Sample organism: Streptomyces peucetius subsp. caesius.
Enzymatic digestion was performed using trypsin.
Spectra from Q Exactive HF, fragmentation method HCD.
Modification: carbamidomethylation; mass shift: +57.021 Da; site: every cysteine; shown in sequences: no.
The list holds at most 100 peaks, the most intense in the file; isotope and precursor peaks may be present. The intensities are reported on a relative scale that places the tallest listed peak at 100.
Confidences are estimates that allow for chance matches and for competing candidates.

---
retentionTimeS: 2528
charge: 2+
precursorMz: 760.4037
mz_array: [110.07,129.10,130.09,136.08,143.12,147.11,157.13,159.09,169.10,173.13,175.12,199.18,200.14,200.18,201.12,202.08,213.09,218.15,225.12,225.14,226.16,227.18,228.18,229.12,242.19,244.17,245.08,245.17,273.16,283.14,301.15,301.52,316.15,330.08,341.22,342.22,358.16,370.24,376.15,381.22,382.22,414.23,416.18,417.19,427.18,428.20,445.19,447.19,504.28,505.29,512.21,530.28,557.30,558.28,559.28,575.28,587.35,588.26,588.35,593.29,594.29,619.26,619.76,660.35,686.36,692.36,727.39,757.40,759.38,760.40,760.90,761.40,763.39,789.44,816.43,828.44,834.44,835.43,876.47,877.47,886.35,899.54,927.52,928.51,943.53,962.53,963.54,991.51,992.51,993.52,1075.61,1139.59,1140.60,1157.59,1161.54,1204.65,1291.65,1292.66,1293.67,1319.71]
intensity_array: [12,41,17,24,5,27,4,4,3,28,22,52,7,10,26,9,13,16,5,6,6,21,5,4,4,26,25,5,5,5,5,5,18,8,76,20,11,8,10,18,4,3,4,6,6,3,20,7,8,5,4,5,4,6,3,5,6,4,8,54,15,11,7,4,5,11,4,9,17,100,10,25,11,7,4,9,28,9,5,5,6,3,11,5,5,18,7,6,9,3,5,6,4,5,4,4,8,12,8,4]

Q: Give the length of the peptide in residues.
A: It contains 14 residues.

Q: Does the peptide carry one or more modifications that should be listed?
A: No.

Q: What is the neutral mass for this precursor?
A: 1518.793 Da. Working: subtract the proton mass 1.00728 from the m/z, then multiply by 2.

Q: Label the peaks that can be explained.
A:
147.11: y1 +K
218.15: y2 +A
381.22: y3 +Y
593.29: y5 +PD
692.36: y6 +V
763.39: y7 +A
834.44: y8 +A
962.53: y9 +K
1075.61: y10 +L
1204.65: y11 +E
1319.71: y12 +D
660.35: y12 2+
201.12: b2 +SL
316.15: b3 +D
445.19: b4 +E
558.28: b5 +L
686.36: b6 +K
757.40: b7 +A
828.44: b8 +A
927.52: b9 +V
1139.59: b11 +PD
129.10: y1-H2O
130.09: y1-NH3
200.14: y2-H2O
575.28: y5-H2O
816.43: y8-H2O
427.18: b4-H2O
504.28: b10-NH3 2+
173.13: a2
530.28: a5
213.09: PD internal
229.12: LD internal
242.19: LK internal
245.08: DE internal
358.16: LDE internal
370.24: KAAV internal
376.15: PDY internal
447.19: PDYA internal
136.08: immonium Y
559.28: b5 iso1
594.29: y5 iso1
835.43: y8 iso1
963.54: y9 iso1
1140.60: b11 iso1

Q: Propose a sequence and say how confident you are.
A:
#1 SLDELKAAVPDYAK | 0.99

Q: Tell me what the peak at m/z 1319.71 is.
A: The ion observed at m/z 1319.71 is y12. It represents the last 12 residues (DELKAAVPDYAK), charge 1+.

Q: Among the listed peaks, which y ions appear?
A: y1, y2, y3, y5, y6, y7, y8, y9, y10, y11 and y12.